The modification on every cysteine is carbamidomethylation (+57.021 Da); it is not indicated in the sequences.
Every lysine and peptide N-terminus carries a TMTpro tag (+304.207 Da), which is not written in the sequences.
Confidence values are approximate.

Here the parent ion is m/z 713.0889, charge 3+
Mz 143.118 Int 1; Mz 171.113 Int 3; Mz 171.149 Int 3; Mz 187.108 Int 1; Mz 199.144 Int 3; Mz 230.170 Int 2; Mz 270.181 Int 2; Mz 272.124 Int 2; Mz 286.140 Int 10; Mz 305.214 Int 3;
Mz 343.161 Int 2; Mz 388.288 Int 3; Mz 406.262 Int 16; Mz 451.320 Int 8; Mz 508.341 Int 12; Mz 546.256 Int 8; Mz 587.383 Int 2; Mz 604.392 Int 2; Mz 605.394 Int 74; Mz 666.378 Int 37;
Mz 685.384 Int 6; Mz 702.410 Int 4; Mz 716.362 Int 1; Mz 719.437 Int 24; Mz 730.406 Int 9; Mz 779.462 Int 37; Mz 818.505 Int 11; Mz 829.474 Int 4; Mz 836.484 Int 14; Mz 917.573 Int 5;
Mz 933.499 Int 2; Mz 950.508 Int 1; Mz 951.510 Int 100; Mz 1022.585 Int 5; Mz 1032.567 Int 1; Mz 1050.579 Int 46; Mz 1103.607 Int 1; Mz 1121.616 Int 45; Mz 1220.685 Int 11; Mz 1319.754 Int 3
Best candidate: TPYLGDVAVVVNPGK
Confidence: 99%
Mods: only the fixed ones | Precursor error: +0.4 ppm | Matched intensity: 95% | Backbone bonds with an ion: 13 of 14 | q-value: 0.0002 | Organism: Rattus norvegicus | Measured neutral mass: 2136.245 Da | Residues the ladder does not order: P2-Y3
Assigned peaks:
- int. LG-CO, 143.118
- int. LG, 171.113
- int. VV-CO, 171.149
- int. VV, 199.144
- int. VAV, 270.181
- int. GDV, 272.124
- int. LGD, 286.140
- intact tag, 305.214
- int. GDVA, 343.161
- b1+, 406.262
- y1+, 451.320
- y2+, 508.341
- int. PYLGD, 546.256
- y3-H2O+, 587.383
- y3+, 605.394
- b3+, 666.378
- y4-NH3+, 702.410
- y4+, 719.437
- b4+, 779.462
- y5+, 818.505
- b5+, 836.484
- y6+, 917.573
- b6-H2O+, 933.499
- b6+, 951.510
- a7+, 1022.585
- b7-H2O+, 1032.567
- b7+, 1050.579
- b8-H2O+, 1103.607
- b8+, 1121.616
- b9+, 1220.685
- b10+, 1319.754

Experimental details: Biological source: Rattus norvegicus. Sample conditions: material: hippocampus; time: young adult (8 weeks old at start); tmt mix: ethanol gavage and water gavage rats; fraction: 10. Protein digestion was performed with trypsin. The spectra were recorded on Q Exactive HF.